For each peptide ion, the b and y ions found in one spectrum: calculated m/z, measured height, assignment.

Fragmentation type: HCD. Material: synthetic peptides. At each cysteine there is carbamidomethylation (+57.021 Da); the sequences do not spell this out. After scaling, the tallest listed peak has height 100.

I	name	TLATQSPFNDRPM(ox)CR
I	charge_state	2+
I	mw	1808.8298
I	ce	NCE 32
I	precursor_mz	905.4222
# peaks
175.1190: 66 = y1
215.1390: 100 = b2
286.1761: 55 = b3
335.1496: 25 = y2
387.2238: 25 = b4
579.2378: 41 = y4
602.3144: 35 = b6
604.7686: 36 = y9²⁺
648.2846: 17 = y10²⁺
735.3389: 70 = y5
798.3563: 22 = y13²⁺
850.3658: 14 = y6
960.4785: 13 = b9
1075.5055: 48 = b10
1231.6066: 86 = b11
$$$$

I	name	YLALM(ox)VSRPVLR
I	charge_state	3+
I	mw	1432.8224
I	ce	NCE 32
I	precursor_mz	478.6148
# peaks
175.1190: 11 = y1
242.6657: 1 = y4²⁺
277.1547: 15 = b2
288.2030: 1 = y2
320.7163: 1 = y5²⁺
348.1918: 2 = b3
364.2323: 2 = y6²⁺
387.2714: 1 = y3
413.7665: 4 = y7²⁺
484.3242: 5 = y4
487.2842: 8 = y8²⁺
543.8262: 16 = y9²⁺
579.3448: 100 = y10²⁺
635.8868: 23 = y11²⁺
727.4573: 1 = y6
826.5258: 1 = y7
$$$$

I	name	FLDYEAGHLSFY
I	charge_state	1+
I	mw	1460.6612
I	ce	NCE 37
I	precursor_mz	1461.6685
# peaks
182.0812: 3 = y1
261.1598: 39 = b2
329.1496: 9 = y2
376.1867: 100 = b3
539.2500: 6 = b4
666.3246: 10 = y5
668.2926: 7 = b5
739.3297: 5 = b6
796.3512: 11 = b7
933.4101: 35 = b8
1046.4941: 9 = b9
$$$$